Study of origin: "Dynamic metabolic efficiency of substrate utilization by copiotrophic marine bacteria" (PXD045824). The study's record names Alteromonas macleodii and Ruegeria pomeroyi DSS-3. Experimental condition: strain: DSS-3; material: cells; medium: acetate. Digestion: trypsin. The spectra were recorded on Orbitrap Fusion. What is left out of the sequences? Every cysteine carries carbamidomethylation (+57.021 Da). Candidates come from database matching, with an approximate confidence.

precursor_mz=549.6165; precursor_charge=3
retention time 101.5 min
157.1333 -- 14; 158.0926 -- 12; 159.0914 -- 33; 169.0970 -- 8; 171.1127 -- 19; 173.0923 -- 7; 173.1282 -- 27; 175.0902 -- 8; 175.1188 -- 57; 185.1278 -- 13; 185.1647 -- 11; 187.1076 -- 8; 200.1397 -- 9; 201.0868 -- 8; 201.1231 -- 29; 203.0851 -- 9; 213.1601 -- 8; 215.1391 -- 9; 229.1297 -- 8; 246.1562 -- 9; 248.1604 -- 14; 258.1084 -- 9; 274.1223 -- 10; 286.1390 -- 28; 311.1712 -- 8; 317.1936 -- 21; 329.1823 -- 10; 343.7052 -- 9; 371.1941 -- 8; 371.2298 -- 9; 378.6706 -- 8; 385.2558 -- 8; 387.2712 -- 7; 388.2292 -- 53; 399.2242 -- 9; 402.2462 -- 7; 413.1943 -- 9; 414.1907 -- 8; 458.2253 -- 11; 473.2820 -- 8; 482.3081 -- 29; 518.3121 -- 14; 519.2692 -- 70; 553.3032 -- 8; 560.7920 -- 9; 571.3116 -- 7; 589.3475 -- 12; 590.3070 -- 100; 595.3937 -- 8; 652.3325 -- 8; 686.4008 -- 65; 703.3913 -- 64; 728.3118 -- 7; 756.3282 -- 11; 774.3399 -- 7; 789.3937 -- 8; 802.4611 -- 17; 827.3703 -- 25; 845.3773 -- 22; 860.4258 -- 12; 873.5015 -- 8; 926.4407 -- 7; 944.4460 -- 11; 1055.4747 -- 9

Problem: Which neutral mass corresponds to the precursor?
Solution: 1645.828 Da, obtained as 3 × (m/z − 1.00728).

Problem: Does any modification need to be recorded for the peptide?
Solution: No, none to report.

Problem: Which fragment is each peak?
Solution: int(LA-CO) = 157.13; y1-NH3 = 158.09; b2 = 171.11; int(TA) = 173.09; int(AM-CO) = 175.09; y1 = 175.12; int(LA) = 185.13; int(VL-CO) = 185.16; int(AM) = 203.09; int(VL) = 213.16; y2-NH3 = 229.13; y2 = 246.16; int(AMA) = 274.12; b3 = 286.14; y3 = 317.19; int(GTAV) = 329.18; a4 = 371.23; y4 = 388.23; b4 = 399.22; y5 = 519.27; y6 = 590.31; y7 = 703.39; b8-H2O = 756.33; b8 = 774.34; y8 = 802.46; b9-H2O = 827.37; b9 = 845.38; y9 = 873.50; b10-H2O = 926.44; b10 = 944.45

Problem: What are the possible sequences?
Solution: VADIGCGTAVLAMAAAR 99%

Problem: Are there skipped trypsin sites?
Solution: None present.

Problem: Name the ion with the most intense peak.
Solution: Assignment for m/z 590.3070: y6, i.e. the last 6 residues (AMAAAR), charge 1+.